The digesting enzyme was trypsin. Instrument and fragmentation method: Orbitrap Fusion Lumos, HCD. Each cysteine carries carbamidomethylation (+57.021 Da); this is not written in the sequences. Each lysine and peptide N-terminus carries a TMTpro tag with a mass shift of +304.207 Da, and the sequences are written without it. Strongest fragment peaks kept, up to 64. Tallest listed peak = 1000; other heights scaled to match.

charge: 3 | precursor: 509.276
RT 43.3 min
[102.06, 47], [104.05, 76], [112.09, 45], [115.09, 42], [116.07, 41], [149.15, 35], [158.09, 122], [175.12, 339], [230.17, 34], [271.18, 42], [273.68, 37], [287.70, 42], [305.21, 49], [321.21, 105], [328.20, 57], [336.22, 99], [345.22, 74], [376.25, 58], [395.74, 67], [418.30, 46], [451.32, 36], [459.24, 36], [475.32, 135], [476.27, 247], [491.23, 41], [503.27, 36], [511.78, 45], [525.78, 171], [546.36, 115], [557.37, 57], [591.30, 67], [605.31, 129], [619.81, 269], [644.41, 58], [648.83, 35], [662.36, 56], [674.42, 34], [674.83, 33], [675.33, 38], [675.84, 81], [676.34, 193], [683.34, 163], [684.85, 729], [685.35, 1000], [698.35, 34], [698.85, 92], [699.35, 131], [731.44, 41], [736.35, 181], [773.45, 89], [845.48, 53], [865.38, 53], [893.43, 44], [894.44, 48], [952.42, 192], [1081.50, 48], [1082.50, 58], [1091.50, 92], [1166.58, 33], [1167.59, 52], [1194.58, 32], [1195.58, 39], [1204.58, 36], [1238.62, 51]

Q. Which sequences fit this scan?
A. LRSEMEMGLR, probability 99%

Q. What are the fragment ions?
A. {"175.12": "y1", "619.81": "b8++", "476.27": "y4", "952.42": "y8", "736.35": "y6", "525.78": "b6++", "605.31": "y5", "158.09": "y1-NH3", "1091.50": "y9-NH3", "773.45": "b4-NH3", "104.05": "immonium M", "345.22": "y3", "591.30": "b7++", "395.74": "b4++", "644.41": "b3-NH3", "328.20": "y3-NH3", "557.37": "b2-NH3", "1238.62": "b8", "305.21": "intact tag", "102.06": "immonium E", "418.30": "b1", "112.09": "immonium R-NH3", "287.70": "b2++", "271.18": "y2-NH3", "459.24": "y4-NH3", "503.27": "precursor-H2O+++"}

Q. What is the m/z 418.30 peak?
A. Ion b1 is the peak at m/z 418.30: the first residue (L), charge 1+.

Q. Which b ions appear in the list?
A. b1, b2, b4, b6, b7 and b8.

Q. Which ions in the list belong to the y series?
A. y1, y3, y4, y5, y6 and y8.